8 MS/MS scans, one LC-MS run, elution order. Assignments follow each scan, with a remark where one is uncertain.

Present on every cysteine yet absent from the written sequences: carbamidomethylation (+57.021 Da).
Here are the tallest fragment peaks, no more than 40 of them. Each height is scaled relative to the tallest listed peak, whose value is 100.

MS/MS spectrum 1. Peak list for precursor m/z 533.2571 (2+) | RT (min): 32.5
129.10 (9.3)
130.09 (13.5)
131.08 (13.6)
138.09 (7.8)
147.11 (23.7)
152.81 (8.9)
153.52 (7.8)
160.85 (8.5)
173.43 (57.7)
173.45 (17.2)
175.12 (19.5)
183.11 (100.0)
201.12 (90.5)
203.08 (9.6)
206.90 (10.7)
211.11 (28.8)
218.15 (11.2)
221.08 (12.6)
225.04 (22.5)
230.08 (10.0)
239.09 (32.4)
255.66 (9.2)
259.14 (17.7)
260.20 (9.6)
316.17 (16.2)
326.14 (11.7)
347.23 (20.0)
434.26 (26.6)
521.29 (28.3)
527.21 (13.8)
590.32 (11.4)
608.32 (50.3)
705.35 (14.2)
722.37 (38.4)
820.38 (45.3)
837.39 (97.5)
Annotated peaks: {"147.11": "y1", "260.20": "y2", "347.23": "y3", "434.26": "y4", "521.29": "y5", "608.32": "y6", "722.37": "y7", "837.39": "y8", "129.10": "y1-H2O", "130.09": "y1-NH3", "590.32": "y6-H2O", "705.35": "y7-NH3", "820.38": "y8-NH3", "211.11": "b2-H2O", "326.14": "b3-H2O", "527.21": "b5-H2O", "201.12": "a2", "230.08": "int(DN)"}
Call: EVDNSSSSLK
ID confidence: very strong, 99%
Molecular formula: C42H72N12O20
Explained intensity: 59%
Cleavages seen: 8 of 9
Precursor neutral mass: 1064.500 Da
Residues the ladder does not order: E1-V2

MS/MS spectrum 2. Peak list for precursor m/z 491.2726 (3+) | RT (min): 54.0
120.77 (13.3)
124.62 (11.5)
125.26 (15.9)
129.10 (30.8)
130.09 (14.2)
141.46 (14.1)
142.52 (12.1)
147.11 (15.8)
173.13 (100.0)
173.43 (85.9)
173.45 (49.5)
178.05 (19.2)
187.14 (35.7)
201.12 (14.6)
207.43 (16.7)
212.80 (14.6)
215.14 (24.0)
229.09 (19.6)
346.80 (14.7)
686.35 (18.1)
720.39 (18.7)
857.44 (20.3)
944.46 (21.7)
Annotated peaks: {"147.11": "y1", "720.39": "y6", "857.44": "y7", "944.46": "y8", "201.12": "b2", "129.10": "y1-H2O", "130.09": "y1-NH3", "173.13": "a2"}
Call: SLTLISHLEGHHK
ID confidence: strong, 90%
Molecular formula: C65H106N20O19
Explained intensity: 39%
Cleavages seen: 5 of 12
Precursor neutral mass: 1470.796 Da
Residues the ladder does not order: S1-L2, T3-I5, L8-H12

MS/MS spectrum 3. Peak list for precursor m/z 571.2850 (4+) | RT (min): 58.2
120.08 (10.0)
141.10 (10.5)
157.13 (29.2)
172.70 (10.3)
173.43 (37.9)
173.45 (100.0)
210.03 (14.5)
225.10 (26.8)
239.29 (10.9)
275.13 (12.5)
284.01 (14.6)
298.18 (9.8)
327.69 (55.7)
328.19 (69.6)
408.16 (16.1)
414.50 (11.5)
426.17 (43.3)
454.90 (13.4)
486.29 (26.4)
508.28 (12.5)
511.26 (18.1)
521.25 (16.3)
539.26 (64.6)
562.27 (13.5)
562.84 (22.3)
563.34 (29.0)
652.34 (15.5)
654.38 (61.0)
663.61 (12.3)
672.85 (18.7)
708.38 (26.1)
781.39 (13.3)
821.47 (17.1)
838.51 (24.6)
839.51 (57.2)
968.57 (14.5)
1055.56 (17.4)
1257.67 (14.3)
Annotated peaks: {"708.38": "y6", "821.47": "y7", "1055.56": "y9", "1257.67": "y11", "672.85": "y12²⁺", "225.10": "b2", "426.17": "b4", "539.26": "b5", "408.16": "b4-H2O", "521.25": "b5-H2O", "511.26": "a5", "298.18": "int(IPS)", "120.08": "imm(F)"}
Call: SHSNIPSSQSTTSFLSHHSIK
ID confidence: strong, 90%
Molecular formula: C97H152N30O34
Explained intensity: 30%
Cleavages seen: 8 of 20
Precursor neutral mass: 2281.111 Da
Residues the ladder does not order: S1-H2, S3-N4, P6-Q9, S13-F14, S16-K21

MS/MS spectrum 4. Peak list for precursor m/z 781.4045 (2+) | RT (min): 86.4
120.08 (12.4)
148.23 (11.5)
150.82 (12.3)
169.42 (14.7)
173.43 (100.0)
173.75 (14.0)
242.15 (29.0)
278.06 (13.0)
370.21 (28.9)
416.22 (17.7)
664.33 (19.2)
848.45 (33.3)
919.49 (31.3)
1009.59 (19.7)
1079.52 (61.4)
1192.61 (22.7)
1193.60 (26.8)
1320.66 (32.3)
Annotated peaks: {"664.33": "y6", "848.45": "y8", "919.49": "y9", "1079.52": "y10", "1192.61": "y11", "1320.66": "y12", "242.15": "b2", "370.21": "b3", "416.22": "y8-NH3²⁺", "1193.60": "y11 13C"}
Call: LQQLCAALTSTEAR
ID confidence: strong, 90%
Molecular formula: C64H112N20O23S
Explained intensity: 60%
Cleavages seen: 6 of 13
Precursor neutral mass: 1560.794 Da
Residues the ladder does not order: L1-Q2, A7-L8, T9-R14

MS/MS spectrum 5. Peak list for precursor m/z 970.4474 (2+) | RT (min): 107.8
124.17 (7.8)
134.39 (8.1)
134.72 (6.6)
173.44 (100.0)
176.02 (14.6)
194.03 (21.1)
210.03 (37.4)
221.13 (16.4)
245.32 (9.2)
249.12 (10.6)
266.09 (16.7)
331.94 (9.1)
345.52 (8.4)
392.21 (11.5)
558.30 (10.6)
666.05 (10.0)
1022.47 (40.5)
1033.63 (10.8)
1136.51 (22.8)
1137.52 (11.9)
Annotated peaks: {"392.21": "y4", "1022.47": "y9", "1136.51": "y10", "249.12": "b2", "221.13": "a2"}
Call: TFAPNSSVNPWDTMSSAK
ID confidence: weak, 60%
Precursor neutral mass: 1938.880 Da

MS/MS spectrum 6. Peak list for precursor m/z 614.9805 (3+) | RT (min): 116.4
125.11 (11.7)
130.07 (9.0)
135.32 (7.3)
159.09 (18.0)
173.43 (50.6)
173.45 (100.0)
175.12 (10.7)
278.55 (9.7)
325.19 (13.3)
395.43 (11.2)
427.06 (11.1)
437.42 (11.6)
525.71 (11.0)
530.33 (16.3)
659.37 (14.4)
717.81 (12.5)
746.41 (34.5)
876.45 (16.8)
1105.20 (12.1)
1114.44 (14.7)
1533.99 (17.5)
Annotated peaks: {"175.12": "y1", "530.33": "y4", "659.37": "y5", "746.41": "y6", "159.09": "imm(W)"}
Call: ESLETHLTWSEELLR
ID confidence: strong, 90%
Molecular formula: C81H127N21O28
Explained intensity: 23%
Cleavages seen: 4 of 14
Precursor neutral mass: 1841.920 Da
Residues the ladder does not order: E1-W9, E12-L14

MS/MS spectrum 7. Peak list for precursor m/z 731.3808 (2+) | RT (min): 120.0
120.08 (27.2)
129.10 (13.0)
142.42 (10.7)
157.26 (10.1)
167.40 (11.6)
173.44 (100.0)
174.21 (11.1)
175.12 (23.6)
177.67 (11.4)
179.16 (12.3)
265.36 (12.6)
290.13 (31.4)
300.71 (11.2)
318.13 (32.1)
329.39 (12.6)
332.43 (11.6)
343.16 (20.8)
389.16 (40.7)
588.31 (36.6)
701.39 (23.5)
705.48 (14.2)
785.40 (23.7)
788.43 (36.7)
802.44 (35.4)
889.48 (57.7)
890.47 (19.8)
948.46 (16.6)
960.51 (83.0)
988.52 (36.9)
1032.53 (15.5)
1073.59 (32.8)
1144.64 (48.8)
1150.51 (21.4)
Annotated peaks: {"175.12": "y1", "788.43": "y8", "889.48": "y9", "960.51": "y10", "1073.59": "y11", "1144.64": "y12", "318.13": "b2", "389.16": "b3", "290.13": "a2"}
Call: MWALATGLGSEGIR
ID confidence: strong, 90%
Molecular formula: C64H104N18O19S
Explained intensity: 43%
Cleavages seen: 6 of 13
Precursor neutral mass: 1460.747 Da
Residues the ladder does not order: M1-W2, G7-I13
Another precursor seems to contribute: LNDMWTIGLQDR, charge 2, m/z 731.36; its peaks: b3 343.16, y5 588.31, y6 701.39, y7 802.44, y8 988.52

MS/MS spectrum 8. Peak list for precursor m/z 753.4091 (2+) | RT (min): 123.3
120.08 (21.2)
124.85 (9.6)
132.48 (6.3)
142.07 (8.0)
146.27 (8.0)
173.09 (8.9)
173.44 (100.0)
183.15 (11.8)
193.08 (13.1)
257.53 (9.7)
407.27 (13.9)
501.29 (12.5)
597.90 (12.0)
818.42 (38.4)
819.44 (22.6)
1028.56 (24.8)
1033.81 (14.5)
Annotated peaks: {"193.08": "y2", "819.44": "y8", "501.29": "b4", "818.42": "b7", "1028.56": "b9"}
Call: KQLMVSMPLLTASS
ID confidence: strong, 90%
Molecular formula: C65H116N16O20S2
Explained intensity: 33%
Cleavages seen: 5 of 13
Precursor neutral mass: 1504.804 Da
Residues the ladder does not order: K1-M4, V5-S6, P8-L9, L10-A12

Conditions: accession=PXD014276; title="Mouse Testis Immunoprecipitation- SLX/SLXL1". This one is from Mus musculus. Sample conditions: material: testis lysate; treatment: SLX/SLXL1 antibody immunoprecipitation. Cleavage enzyme: trypsin. The data were collected using HCD fragmentation.